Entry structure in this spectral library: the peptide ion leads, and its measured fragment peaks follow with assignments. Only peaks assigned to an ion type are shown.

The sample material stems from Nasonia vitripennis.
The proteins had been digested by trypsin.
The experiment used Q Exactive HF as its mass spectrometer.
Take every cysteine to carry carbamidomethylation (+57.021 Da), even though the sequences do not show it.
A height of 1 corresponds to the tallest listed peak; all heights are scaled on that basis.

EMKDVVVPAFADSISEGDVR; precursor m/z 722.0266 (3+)
169.097  0.20 [int. PA]; 173.129  0.05 [int. SI-CO]; 175.119  0.13 [y1]; 191.117  0.06 [int. AF-CO]; 197.129  0.02 [int. VP];
201.123  0.05 [int. SI]; 215.103  0.02 [int. DV]; 219.113  0.04 [int. AF]; 268.165  0.03 [int. VPA]; 274.187  0.71 [y2];
314.170  0.06 [int. DVV]; 316.166  0.16 [int. PAF]; 334.138  0.05 [int. FAD]; 343.198  0.02 [int. KDV]; 387.202  0.09 [int. PAFA];
389.213  0.04 [y3]; 413.242  0.06 [int. DVVV]; 442.266  0.08 [int. KDVV]; 446.235  0.21 [y4]; 449.739  0.05 [b8^2+];
485.260  0.02 [b9^2+]; 486.200  0.05 [b4-H2O]; 502.229  0.26 [int. PAFAD]; 504.212  0.04 [b4]; 557.270  0.04 [y5-H2O];
575.277  0.20 [y5]; 585.271  0.09 [b5-H2O]; 589.258  0.09 [int. PAFADS]; 603.279  0.09 [b5]; 662.310  1.00 [y6];
673.323  0.03 [y13-H2O^2+]; 682.328  0.10 [y13^2+]; 684.336  0.21 [b6-H2O]; 686.333  0.02 [b13-H2O^2+]; 702.348  0.23 [b6];
775.396  0.30 [y7]; 783.406  0.22 [b7-H2O]; 801.417  0.41 [b7]; 844.414  0.03 [y8-H2O]; 862.426  0.38 [y8];
951.498  0.06 [b9-H2O]; 969.507  0.25 [b9]; 977.453  0.49 [y9]; 1030.482  0.05 [y10-H2O]; 1048.491  0.32 [y10];
1116.568  0.05 [b10]; 1195.562  0.21 [y11]; 1266.597  0.07 [y12]; 1363.641  0.07 [y13]; 1371.654  0.04 [b13-H2O]
Confidence in the match: 99%

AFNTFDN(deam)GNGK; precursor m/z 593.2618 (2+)
84.081  0.14 [immonium K-NH3]; 87.056  0.15 [immonium N]; 88.039  0.03 [immonium D]; 120.081  0.76 [immonium F]; 129.102  0.34 [y1-H2O];
130.086  0.07 [y1-NH3]; 147.112  0.13 [y1]; 186.124  0.02 [y2-H2O]; 188.103  0.11 [int. NT-CO]; 191.117  1.00 [a2];
198.087  0.05 [int. NT-H2O]; 204.134  0.07 [y2]; 216.097  0.16 [int. NT]; 219.112  0.39 [b2]; 262.118  0.09 [int. FN];
301.150  0.02 [y3-NH3]; 318.179  0.07 [y3]; 333.155  0.09 [b3]; 345.155  0.03 [int. FNT-H2O]; 358.172  0.04 [y4-NH3];
363.167  0.03 [int. FNT]; 375.198  0.27 [y4]; 416.193  0.04 [b4-H2O]; 418.180  0.04 [y8-H2O^2+]; 434.207  0.05 [b4];
473.196  0.04 [y5-NH3]; 475.202  0.14 [y9-H2O^2+]; 490.224  0.34 [y5]; 548.742  0.02 [y10-H2O^2+]; 549.234  0.03 [y10-NH3^2+];
587.239  0.04 [y6-H2O]; 588.219  0.04 [y6-NH3]; 605.251  0.36 [y6]; 752.318  0.32 [y7]; 853.367  0.22 [y8];
949.400  0.09 [y9-H2O]; 950.385  0.15 [y9-NH3]; 967.409  0.27 [y9]
Confidence in the match: 99%

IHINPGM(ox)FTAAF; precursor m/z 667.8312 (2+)
104.052  0.05 [immonium M]; 110.071  0.26 [immonium H]; 120.081  1.00 [immonium F]; 166.086  0.43 [y1]; 237.121  0.22 [y2];
251.149  0.29 [b2]; 316.678  0.04 [b6^2+]; 364.231  0.14 [b3]; 390.194  0.18 [b7^2+]; 478.276  0.29 [b4];
505.249  0.42 [b9-H2O^2+]; 514.251  0.04 [b9^2+]; 540.762  0.07 [b10-H2O^2+]; 632.350  0.06 [b6]; 779.379  0.19 [b7];
926.447  0.04 [b8]; 1098.531  0.06 [b10]
Confidence in the match: 98%